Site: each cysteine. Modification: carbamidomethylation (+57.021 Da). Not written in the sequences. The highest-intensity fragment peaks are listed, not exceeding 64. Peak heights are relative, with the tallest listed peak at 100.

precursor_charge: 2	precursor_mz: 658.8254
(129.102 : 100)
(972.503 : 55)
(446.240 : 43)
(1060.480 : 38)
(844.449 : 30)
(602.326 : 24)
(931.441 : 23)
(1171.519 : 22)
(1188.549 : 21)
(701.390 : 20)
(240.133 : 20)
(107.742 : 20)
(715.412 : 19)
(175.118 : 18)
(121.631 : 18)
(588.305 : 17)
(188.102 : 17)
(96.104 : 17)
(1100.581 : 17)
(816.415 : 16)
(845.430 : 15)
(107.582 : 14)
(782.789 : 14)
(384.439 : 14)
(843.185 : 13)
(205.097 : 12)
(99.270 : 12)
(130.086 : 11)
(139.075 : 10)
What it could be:
1) KQEDDLEAAAAR: 0.99
Backbone bonds with an ion: 7 of 11; From protein: Eukaryotic translation initiation factor 5B (ASPBRDRAFT_193814, A0A1L9UTS9); Residues: 321-332; Taxon: Aspergillus brasiliensis; Precursor neutral mass: 1315.636 Da; Stretches of unproven order: E7-A11
Fragment matches: 175.118 = y1; 588.305 = y6; 701.390 = y7; 816.415 = y8; 931.441 = y9; 1060.480 = y10; 1188.549 = y11; 1171.519 = y11-NH3; 240.133 = b2-NH3

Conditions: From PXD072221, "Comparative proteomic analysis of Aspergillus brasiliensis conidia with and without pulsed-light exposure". Sample origin: Aspergillus brasiliensis CBS 101740. Sample details: strain: CBS 101740; material: conidia; treatment: untreated control; dose: 0 J/cm2. Proteins were cut into peptides with trypsin. These spectra were measured on Q Exactive HF.